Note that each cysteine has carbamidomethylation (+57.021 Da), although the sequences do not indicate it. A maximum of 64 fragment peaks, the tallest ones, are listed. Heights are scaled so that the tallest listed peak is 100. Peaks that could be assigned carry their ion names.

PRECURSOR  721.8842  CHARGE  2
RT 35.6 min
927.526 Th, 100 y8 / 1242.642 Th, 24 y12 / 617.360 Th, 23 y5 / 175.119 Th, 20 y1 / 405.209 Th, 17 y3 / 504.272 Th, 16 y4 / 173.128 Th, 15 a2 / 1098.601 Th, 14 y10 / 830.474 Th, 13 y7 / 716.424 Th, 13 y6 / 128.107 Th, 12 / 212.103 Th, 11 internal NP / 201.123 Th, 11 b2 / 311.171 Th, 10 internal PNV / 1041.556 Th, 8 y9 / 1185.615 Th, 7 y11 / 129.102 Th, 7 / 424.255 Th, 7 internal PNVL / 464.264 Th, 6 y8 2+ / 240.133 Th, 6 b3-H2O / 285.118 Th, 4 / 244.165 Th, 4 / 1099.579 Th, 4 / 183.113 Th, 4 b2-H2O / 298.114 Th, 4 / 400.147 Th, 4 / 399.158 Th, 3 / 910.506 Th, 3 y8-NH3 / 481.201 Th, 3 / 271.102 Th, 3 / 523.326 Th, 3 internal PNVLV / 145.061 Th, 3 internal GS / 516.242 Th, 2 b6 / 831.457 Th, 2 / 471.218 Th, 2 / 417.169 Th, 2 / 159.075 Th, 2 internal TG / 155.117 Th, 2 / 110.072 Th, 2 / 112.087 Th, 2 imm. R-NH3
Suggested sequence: VTGSGNPNVLVTER
Match confidence: very high, 99%
Elemental formula: C60H103N19O22
Monoisotopic mass: 1441.7525 Da
Mass error: +0.9 ppm
Intensity explained: 86%
Cleavages seen: 11 of 13
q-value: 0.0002

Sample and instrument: Origin (species): Hyphomicrobium sp. MC8b. Sample conditions: strain: MC8b; material: cells; medium: mineral minimal medium; time: exponential phase; genome: PRJEB40967. The enzyme used for digestion was trypsin. Data acquired on Q Exactive HF.